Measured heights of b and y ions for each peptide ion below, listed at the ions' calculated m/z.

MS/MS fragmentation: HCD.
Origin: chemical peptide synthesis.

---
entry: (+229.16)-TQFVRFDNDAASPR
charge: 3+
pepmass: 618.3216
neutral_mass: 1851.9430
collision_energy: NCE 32
ions:
  175.119: 29  # y1+
  272.172: 12  # y2+
  331.218: 8  # b1+
  359.204: 8  # y3+
  430.241: 8  # y4+
  431.261: 21  # b5++
  459.276: 17  # b2+
  501.278: 79  # y5+
  562.309: 88  # b7++
  606.345: 25  # b3+
  616.305: 8  # y6+
  676.843: 100  # b9++
  705.413: 12  # b4+
  712.362: 17  # b10++
  730.348: 33  # y7+
  747.881: 21  # b11++
  761.873: 8  # y13++
  791.397: 25  # b12++
  839.923: 4  # b13++
  992.443: 4  # y9+

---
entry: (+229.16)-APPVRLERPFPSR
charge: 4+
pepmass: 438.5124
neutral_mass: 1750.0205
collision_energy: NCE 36
ions:
  175.119: 29  # y1+
  180.106: 4  # y3++
  262.151: 4  # y2+
  301.207: 100  # b1+
  302.166: 2  # y5++
  359.204: 51  # y3+
  375.745: 9  # b5++
  380.217: 7  # y6++
  383.575: 11  # b8+++
  398.260: 20  # b2+
  432.287: 2  # b6++
  444.738: 4  # y7++
  464.949: 4  # b10+++
  484.281: 16  # y12+++
  496.808: 13  # b7++
  501.280: 13  # y8++
  506.272: 7  # y4+
  526.310: 7  # b12+++
  594.381: 4  # b4+
  603.325: 29  # y5+
  696.919: 2  # b10++
  725.917: 2  # y12++

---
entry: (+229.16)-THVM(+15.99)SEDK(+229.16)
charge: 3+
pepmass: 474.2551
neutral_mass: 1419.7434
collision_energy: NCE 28
ions:
  234.642: 14  # b2++
  284.176: 44  # b3++
  357.694: 99  # b4++
  376.276: 30  # y1+
  401.210: 18  # b5++
  427.710: 36  # y5++
  465.731: 38  # b6++
  468.277: 100  # b2+
  477.244: 18  # y6++
  491.303: 62  # y2+
  523.245: 18  # b7++
  567.345: 45  # b3+
  620.345: 28  # y3+
  707.377: 88  # y4+
  854.413: 16  # y5+

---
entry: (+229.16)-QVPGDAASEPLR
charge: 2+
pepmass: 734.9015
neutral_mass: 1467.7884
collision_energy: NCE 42
ions:
  175.119: 29  # y1+
  288.203: 1  # y2+
  358.229: 100  # b1+
  385.256: 35  # y3+
  457.297: 30  # b2+
  514.298: 2  # y4+
  601.330: 2  # y5+
  672.367: 2  # y6+
  743.405: 21  # y7+
  797.435: 3  # b6+
  858.432: 1  # y8+
  868.473: 1  # b7+
  915.453: 2  # y9+
  955.505: 1  # b8+
  1012.506: 12  # y10+
  1084.547: 1  # b9+
  1111.574: 2  # y11+

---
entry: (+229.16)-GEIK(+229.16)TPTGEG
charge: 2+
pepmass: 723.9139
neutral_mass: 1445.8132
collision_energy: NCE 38
ions:
  287.192: 22  # b1+
  363.151: 7  # y4+
  416.234: 100  # b2+
  460.204: 44  # y5+
  494.316: 87  # b5++
  529.318: 53  # b3+
  561.251: 15  # y6+
  593.366: 56  # b7++
  621.877: 30  # b8++
  686.398: 60  # b9++
  886.576: 22  # b4+
  918.509: 24  # y7+
  987.624: 12  # b5+
  1031.593: 18  # y8+
  1160.636: 7  # y9+

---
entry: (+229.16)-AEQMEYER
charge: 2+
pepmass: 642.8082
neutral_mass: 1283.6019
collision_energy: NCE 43
ions:
  175.119: 100  # y1+
  301.207: 28  # b1+
  304.162: 8  # y2+
  430.250: 39  # b2+
  467.225: 32  # y3+
  558.308: 75  # b3+
  596.267: 7  # y4+
  689.349: 40  # b4+
  727.308: 8  # y5+
  818.392: 53  # b5+
  855.367: 15  # y6+
  981.455: 7  # b6+
  984.409: 9  # y7+

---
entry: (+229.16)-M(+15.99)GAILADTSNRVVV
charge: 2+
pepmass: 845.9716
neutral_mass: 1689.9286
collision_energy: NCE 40
ions:
  217.155: 6  # y2+
  377.206: 8  # b1+
  434.227: 5  # b2+
  472.324: 11  # y4+
  505.264: 16  # b3+
  586.367: 10  # y5+
  618.348: 14  # b4+
  629.362: 5  # y12++
  673.399: 16  # y6+
  688.364: 2  # b11++
  731.432: 14  # b5+
  774.447: 100  # y7+
  802.469: 3  # b6+
  889.474: 10  # y8+
  917.496: 4  # b7+
  960.511: 11  # y9+
  1018.544: 1  # b8+
  1073.595: 12  # y10+
  1186.679: 5  # y11+
  1257.716: 8  # y12+
  1314.738: 19  # y13+
  1474.789: 4  # b12+

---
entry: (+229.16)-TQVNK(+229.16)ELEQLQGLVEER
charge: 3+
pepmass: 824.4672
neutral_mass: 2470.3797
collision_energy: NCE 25
ions:
  175.119: 46  # y1+
  304.162: 100  # y2+
  331.218: 12  # b1+
  433.204: 10  # y3+
  459.276: 8  # b2+
  515.326: 12  # b5++
  532.273: 11  # y4+
  558.345: 5  # b3+
  579.848: 47  # b6++
  636.390: 37  # b7++
  645.357: 4  # y5+
  672.388: 5  # b4+
  700.911: 63  # b8++
  702.378: 27  # y6+
  764.940: 40  # b9++
  821.482: 48  # b10++
  830.437: 22  # y7+
  885.512: 47  # b11++
  900.507: 7  # y13++
  914.022: 23  # b12++
  943.521: 16  # y8+
  957.528: 14  # y14++
  970.565: 29  # b13++
  1007.063: 7  # y15++
  1020.099: 25  # b14++
  1071.579: 40  # y9+
  1084.620: 92  # b15++
  1149.141: 33  # b16++
  1200.622: 12  # y10+

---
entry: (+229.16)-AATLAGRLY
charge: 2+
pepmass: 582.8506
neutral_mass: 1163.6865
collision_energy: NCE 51
ions:
  182.081: 10  # y1+
  295.165: 6  # y2+
  301.207: 42  # b1+
  372.244: 48  # b2+
  451.266: 3  # y3+
  473.292: 100  # b3+
  508.288: 2  # y4+
  579.325: 5  # y5+
  586.376: 45  # b4+
  657.413: 16  # b5+
  692.409: 3  # y6+
  714.435: 9  # b6+
  793.457: 2  # y7+
  864.494: 2  # y8+

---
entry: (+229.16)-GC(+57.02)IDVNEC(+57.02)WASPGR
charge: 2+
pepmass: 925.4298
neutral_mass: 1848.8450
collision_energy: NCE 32
ions:
  175.119: 19  # y1+
  232.140: 2  # y2+
  287.192: 19  # b1+
  329.193: 31  # y3+
  416.225: 19  # y4+
  447.222: 37  # b2+
  487.262: 13  # y5+
  560.306: 17  # b3+
  673.342: 11  # y6+
  675.333: 100  # b4+
  774.402: 26  # b5+
  833.372: 31  # y7+
  888.445: 19  # b6+
  962.415: 10  # y8+
  1017.487: 31  # b7+
  1076.458: 16  # y9+
  1175.526: 61  # y10+
  1177.518: 32  # b8+
  1290.553: 19  # y11+
  1363.597: 10  # b9+
  1403.637: 11  # y12+
  1434.634: 14  # b10+
  1521.666: 11  # b11+
  1563.668: 7  # y13+

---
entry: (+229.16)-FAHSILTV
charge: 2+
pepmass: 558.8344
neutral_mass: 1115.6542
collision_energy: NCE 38
ions:
  110.071: 7  # imm. H
  118.086: 2  # y1+
  219.134: 12  # y2+
  336.687: 100  # b4++
  377.239: 4  # b1+
  393.229: 16  # b5++
  448.276: 19  # b2+
  449.771: 4  # b6++
  585.335: 15  # b3+
  672.367: 25  # b4+
  785.451: 6  # b5+
  898.535: 2  # b6+

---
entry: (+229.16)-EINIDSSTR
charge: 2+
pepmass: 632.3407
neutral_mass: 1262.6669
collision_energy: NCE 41
ions:
  175.119: 33  # y1+
  276.167: 5  # y2+
  359.213: 48  # b1+
  363.199: 4  # y3+
  450.231: 100  # y4+
  472.297: 19  # b2+
  565.258: 7  # y5+
  586.340: 56  # b3+
  678.342: 5  # y6+
  699.424: 15  # b4+
  792.385: 11  # y7+
  814.451: 46  # b5+
  901.483: 9  # b6+
  905.469: 21  # y8+
  988.515: 5  # b7+

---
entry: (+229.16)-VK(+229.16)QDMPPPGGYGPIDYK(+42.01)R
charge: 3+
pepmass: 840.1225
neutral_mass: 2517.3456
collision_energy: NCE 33
ions:
  175.119: 6  # y1+
  329.239: 3  # b1+
  343.752: 2  # b2++
  407.781: 2  # b3++
  465.295: 100  # b4++
  508.288: 20  # y3+
  530.815: 61  # b5++
  579.341: 63  # b6++
  623.315: 2  # y4+
  627.868: 9  # b7++
  632.820: 9  # y11++
  681.346: 31  # y12++
  704.905: 3  # b9++
  729.872: 26  # y13++
  733.416: 3  # b10++
  736.399: 1  # y5+
  814.947: 3  # b11++
  833.452: 5  # y6+
  843.458: 3  # b12++
  890.473: 7  # y7+
  929.582: 21  # b4+
  1006.040: 3  # b15++
  1053.536: 2  # y8+
  1060.623: 16  # b5+
  1095.564: 2  # y17++
  1110.558: 2  # y9+
  1157.675: 1  # b6+
  1167.579: 5  # y10+
  1264.632: 18  # y11+
  1361.685: 13  # y12+
  1458.738: 7  # y13+
  1589.778: 4  # y14+